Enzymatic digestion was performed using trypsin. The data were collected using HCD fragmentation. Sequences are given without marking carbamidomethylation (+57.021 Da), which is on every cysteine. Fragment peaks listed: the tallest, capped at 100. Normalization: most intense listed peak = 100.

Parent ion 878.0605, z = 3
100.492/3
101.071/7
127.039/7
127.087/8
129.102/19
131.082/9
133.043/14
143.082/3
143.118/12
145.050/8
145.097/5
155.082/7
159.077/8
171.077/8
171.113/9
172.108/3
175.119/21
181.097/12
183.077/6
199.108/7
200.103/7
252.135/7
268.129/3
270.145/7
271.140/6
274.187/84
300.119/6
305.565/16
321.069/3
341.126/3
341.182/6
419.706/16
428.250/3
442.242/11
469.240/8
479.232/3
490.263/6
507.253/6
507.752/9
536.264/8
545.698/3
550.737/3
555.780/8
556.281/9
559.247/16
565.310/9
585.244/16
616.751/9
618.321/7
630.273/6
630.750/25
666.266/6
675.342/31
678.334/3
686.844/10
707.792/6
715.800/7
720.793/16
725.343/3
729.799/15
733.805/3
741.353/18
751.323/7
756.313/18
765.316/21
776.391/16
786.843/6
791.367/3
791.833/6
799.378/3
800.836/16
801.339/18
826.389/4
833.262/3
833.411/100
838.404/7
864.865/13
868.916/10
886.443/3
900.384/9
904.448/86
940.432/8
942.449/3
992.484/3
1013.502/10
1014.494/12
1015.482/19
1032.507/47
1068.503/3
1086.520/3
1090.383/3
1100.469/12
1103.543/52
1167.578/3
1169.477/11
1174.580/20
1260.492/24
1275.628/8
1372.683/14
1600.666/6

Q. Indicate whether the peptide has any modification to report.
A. No modification to report.

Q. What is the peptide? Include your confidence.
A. GLKEHCTGGCCPTAAQAGTGQTDVR (confidence 0.99)

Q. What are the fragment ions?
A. 833.41 = y8 | 904.45 = y9 | 274.19 = y2 | 1103.54 = y11 | 1032.51 = y10 | 675.34 = y6 | 630.75 = b11(2+) | 1260.49 = b11 | 765.32 = b14(2+) | 175.12 = y1 | 1174.58 = y12 | 1015.48 = y10-NH3 | 801.34 = b15(2+) isotope | 756.31 = b14-H2O(2+) | 776.39 = y7 | 800.84 = b15(2+) | 720.79 = b13-H2O(2+) | 729.80 = b13(2+) | 133.04 = imm C(cam) | 1372.68 = y14 | 864.87 = b16(2+) | 1100.47 = b10 | 181.10 = PT-H2O internal | 1014.49 = y10-H2O | 143.12 = a2 | 686.84 = y14(2+) | 131.08 = TG-CO internal | 507.75 = y10-H2O(2+) | 171.11 = b2 | 900.38 = b17(2+) | 565.31 = b5 | 159.08 = TG internal | 1275.63 = y13 | 940.43 = b9 | 469.24 = PTAAQ internal | 200.10 = AQ internal | 270.15 = PTA internal | 252.14 = PTA-H2O internal | 101.07 = imm Q | 199.11 = PT internal | 618.32 = y5 | 791.83 = b15-H2O(2+) | 1600.67 = b15 | 271.14 = AAQ internal | 490.26 = y4 | 341.18 = PTAA internal | 826.39 = b7 | 678.33 = y14-NH3(2+) | 321.07 = CC internal | 1086.52 = y11-NH3 | 886.44 = y9-H2O | 143.08 = AA internal | 172.11 = AQ-CO internal | 725.34 = b6 | 550.74 = b10(2+) | 428.25 = b4

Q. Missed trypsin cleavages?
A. 1, namely after K3.

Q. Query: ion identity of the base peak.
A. m/z 833.411 is y8: the last 8 residues (GTGQTDVR), charge 1+.

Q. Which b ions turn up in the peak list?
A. b2, b4, b5, b6, b7, b9, b10, b11, b13, b14, b15, b16 and b17.

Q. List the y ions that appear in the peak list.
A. y1, y2, y4, y5, y6, y7, y8, y9, y10, y11, y12, y13 and y14.